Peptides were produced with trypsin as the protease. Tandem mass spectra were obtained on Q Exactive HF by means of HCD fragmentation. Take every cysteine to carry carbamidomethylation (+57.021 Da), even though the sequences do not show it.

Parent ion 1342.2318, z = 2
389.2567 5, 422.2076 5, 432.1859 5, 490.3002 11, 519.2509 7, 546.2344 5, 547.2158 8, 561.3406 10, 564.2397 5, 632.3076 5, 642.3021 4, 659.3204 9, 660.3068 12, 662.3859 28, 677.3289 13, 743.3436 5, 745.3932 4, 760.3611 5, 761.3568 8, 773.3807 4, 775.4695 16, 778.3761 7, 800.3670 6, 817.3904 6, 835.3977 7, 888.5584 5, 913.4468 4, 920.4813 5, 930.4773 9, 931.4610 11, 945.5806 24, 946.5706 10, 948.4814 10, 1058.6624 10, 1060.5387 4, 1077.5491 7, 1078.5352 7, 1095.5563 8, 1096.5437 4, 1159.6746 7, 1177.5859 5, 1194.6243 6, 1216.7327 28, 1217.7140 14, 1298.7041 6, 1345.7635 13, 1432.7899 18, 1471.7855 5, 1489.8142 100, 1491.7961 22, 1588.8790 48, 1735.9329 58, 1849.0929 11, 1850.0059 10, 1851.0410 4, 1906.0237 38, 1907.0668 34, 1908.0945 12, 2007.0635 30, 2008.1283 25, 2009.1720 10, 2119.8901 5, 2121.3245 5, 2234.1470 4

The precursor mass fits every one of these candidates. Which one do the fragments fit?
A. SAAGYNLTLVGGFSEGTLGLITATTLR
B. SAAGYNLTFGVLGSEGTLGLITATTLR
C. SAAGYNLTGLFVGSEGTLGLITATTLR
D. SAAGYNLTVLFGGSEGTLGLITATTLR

Answer: C
How many b and y ions match? 15 for A, 17 for B, 22 for C and 17 for D.

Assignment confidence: 0.99
What each peak is: y3 (389.2567) | y4 (490.3002) | y5 (561.3406) | y6 (662.3859) | y7 (775.4695) | y8 (888.5584) | y9 (945.5806) | y10 (1058.6624) | y12 (1216.7327) | y13 (1345.7635) | y14 (1432.7899) | y15 (1489.8142) | y16 (1588.8790) | y17 (1735.9329) | y26(2+) (1298.7041) | b6 (564.2397) | b7 (677.3289) | b8 (778.3761) | b9 (835.3977) | b10 (948.4814) | b11 (1095.5563) | b12 (1194.6243) | y15-H2O (1471.7855) | b5-H2O (432.1859) | b6-H2O (546.2344) | b6-NH3 (547.2158) | b7-H2O (659.3204) | b7-NH3 (660.3068) | b8-H2O (760.3611) | b8-NH3 (761.3568) | b9-H2O (817.3904) | b10-H2O (930.4773) | b10-NH3 (931.4610) | b11-H2O (1077.5491) | b11-NH3 (1078.5352) | b12-NH3 (1177.5859) | a10 (920.4813)